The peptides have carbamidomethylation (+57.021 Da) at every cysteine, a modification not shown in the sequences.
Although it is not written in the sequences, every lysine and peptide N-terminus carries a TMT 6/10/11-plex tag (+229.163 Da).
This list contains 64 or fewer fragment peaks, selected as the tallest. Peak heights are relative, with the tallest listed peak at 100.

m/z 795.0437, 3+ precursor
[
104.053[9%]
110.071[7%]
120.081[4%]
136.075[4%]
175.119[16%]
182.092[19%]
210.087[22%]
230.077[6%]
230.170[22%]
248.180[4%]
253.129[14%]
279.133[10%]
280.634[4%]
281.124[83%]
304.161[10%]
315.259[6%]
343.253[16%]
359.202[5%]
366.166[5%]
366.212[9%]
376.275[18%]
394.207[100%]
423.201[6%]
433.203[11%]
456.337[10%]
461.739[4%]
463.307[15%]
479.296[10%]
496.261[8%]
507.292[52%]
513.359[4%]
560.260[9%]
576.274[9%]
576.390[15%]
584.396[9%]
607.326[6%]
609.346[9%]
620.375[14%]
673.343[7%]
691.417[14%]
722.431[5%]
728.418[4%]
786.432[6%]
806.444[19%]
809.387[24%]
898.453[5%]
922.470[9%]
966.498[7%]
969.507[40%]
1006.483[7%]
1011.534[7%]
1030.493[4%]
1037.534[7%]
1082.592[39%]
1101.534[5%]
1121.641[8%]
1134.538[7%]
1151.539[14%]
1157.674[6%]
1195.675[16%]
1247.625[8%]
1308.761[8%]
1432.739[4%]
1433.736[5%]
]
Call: FTESDLNDMADEIIHTM[Oxidation]R (prob. 99%)
Matched intensity: 22%
Bond coverage: 11 of 17
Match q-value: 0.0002
Protein: DUF89 family protein (DQK91_10205, A0A6P1ZHA8)
Species: Oceanidesulfovibrio marinus
Observed mass: 2382.109 Da
Order not fixed by the main ion series: F1-E3, S4-D5, N7-D8, D11-E12, T16-M17
Ion assignments: 175.119 (y1+ +R), 423.201 (y3+ +TM[Oxidation]), 560.260 (y4+ +H), 280.634 (y4++), 673.343 (y5+ +I), 786.432 (y6+ +I), 1030.493 (y8+ +DE), 1101.534 (y9+ +A), 607.326 (b3+ +FTE), 809.387 (b5+ +SD), 922.470 (b6+ +L), 1151.539 (b8+ +ND), 359.202 (y3-CH4SO+), 496.261 (y4-CH4SO+), 609.346 (y5-CH4SO+), 722.431 (y6-CH4SO+), 966.498 (y8-CH4SO+), 1037.534 (y9-CH4SO+), 104.053 (immonium M), 110.071 (immonium H), 120.081 (immonium F), 230.170 (cleaved tag)
Apparently also in the isolation window: LLGAPTFLDEER [z=2] - 304.161 (y2+), 433.203 (y3+), 456.337 (b2+), 513.359 (b3+), 584.396 (b4+), 1006.483 (y8+), 1134.538 (y10+), 1157.674 (b9+), 1247.625 (y11+)

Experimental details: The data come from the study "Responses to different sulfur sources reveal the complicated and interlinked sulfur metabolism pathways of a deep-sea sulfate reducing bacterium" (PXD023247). The material is from Oceanidesulfovibrio marinus. The digestion used trypsin. Mass spectrometer Q Exactive Plus, fragmentation HCD.